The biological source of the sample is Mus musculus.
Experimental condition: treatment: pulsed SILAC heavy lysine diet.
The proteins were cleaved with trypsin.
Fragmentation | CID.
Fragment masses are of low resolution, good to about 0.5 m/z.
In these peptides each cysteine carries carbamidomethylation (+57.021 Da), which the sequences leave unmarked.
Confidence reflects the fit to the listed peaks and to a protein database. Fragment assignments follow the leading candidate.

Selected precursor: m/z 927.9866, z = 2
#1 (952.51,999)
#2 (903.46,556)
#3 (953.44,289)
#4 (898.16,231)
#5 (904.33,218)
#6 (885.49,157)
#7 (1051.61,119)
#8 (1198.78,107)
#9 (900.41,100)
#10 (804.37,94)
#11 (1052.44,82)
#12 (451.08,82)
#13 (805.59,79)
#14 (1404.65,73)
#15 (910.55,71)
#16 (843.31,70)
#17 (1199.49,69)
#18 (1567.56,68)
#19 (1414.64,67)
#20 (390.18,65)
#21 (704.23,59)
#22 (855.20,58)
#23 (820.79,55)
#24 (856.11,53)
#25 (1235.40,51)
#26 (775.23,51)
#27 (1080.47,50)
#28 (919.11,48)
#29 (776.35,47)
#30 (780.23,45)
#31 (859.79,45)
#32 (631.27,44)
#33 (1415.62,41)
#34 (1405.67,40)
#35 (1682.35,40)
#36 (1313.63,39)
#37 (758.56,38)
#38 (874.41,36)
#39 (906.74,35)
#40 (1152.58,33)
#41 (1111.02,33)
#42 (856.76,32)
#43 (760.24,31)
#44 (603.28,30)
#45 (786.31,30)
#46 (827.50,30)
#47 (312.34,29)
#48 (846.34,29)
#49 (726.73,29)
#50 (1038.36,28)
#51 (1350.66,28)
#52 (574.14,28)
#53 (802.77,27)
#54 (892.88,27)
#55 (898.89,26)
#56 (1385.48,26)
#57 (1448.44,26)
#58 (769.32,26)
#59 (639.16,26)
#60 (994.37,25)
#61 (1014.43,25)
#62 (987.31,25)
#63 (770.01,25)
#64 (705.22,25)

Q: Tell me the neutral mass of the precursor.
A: Applying (m/z − 1.00728) × 2 yields 1853.959 Da.

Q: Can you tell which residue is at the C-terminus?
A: That is arginine (R).

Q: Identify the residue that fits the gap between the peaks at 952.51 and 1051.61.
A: It works out to 99.10, which fits valine (V) (residue mass 99.07).

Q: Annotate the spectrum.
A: y8 at 952.51, b8 at 903.46, y8 13C at 953.44, b8 13C at 904.33, b8-H2O at 885.49, y9 at 1051.61, y10 at 1198.78, b7 at 804.37, y9 13C at 1052.44, y3 at 451.08, b13 at 1404.65, b14 at 1567.56, y12 at 1414.64, y7 at 855.20, precursor-H2O++ at 919.11, y12 13C at 1415.62, b13 13C at 1405.67, y11 at 1313.63, y5-H2O at 603.28, b7-H2O at 786.31, b6-H2O at 639.16

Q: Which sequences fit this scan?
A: DVLLTDFVPSM(ox)AVYIR - almost certain, 99%

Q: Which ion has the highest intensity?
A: m/z: 952.51 | Ion: y8 | Description: the last 8 residues (PSMAVYIR), charge 1+

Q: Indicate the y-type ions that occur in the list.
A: y3, y7, y8, y9, y10, y11 and y12.